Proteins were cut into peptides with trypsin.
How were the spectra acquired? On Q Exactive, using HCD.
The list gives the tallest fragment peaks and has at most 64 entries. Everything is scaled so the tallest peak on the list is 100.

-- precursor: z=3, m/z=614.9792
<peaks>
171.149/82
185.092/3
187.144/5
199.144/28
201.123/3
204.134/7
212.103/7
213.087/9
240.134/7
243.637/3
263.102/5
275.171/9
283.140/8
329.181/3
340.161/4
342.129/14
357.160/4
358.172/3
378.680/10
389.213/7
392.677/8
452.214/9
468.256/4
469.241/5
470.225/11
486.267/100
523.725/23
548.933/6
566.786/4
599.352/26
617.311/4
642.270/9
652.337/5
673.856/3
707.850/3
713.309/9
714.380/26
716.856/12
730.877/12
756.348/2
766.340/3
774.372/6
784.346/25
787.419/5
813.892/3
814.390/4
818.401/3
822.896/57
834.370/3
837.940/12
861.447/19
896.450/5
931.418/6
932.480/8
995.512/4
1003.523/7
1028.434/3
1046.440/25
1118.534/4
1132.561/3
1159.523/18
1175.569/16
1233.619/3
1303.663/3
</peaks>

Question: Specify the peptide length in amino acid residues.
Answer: A total of 18 residues.

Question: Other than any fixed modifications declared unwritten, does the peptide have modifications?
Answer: Negative.

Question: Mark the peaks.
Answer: 171.15 is a2, 185.09 is int PD-CO, 199.14 is b2, 204.13 is y2, 212.10 is int PN, 213.09 is int PD, 243.64 is y5^2+, 263.10 is int FD, 275.17 is y3, 283.14 is int PNA, 340.16 is int PNAG, 342.13 is int PDE, 389.21 is y4, 469.24 is y5-NH3, 470.23 is int PDEK, 486.27 is y5, 548.93 is y16^3+, 599.35 is y6, 642.27 is int PDEKGD, 652.34 is y13^2+, 707.85 is y14-H2O^2+, 714.38 is y7, 716.86 is y14^2+, 774.37 is y15^2+, 813.89 is y16-H2O^2+, 814.39 is y16-NH3^2+, 822.90 is y16^2+, 861.45 is y8, 932.48 is y9, 1003.52 is y10, 1175.57 is y12, 1303.66 is y13

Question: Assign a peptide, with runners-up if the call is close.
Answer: VVPDEKGDAAFDIPNAGK
Match probability: 0.99
Not ruled out: none